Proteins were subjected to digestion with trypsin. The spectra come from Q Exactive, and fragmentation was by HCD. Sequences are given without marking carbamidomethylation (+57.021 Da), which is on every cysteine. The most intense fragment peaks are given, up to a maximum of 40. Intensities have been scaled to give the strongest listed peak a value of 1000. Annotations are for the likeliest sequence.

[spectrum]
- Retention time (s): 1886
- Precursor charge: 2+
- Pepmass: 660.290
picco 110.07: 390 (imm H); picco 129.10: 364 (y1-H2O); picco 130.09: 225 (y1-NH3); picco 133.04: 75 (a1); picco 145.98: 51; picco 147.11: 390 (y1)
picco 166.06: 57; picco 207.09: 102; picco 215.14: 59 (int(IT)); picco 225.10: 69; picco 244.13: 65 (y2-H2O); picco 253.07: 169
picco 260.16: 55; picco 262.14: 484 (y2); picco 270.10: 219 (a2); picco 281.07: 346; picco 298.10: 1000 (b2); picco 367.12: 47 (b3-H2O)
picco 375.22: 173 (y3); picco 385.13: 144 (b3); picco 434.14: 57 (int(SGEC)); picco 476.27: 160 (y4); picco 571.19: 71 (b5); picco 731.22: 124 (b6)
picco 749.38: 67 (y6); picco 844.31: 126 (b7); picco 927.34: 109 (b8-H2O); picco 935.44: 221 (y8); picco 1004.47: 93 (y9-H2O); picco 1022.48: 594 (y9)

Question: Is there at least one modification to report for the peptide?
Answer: No, none.

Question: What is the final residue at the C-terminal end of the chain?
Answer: Lysine, i.e. K.

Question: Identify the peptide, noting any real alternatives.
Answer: CHSGECITLDK
Certainty: secure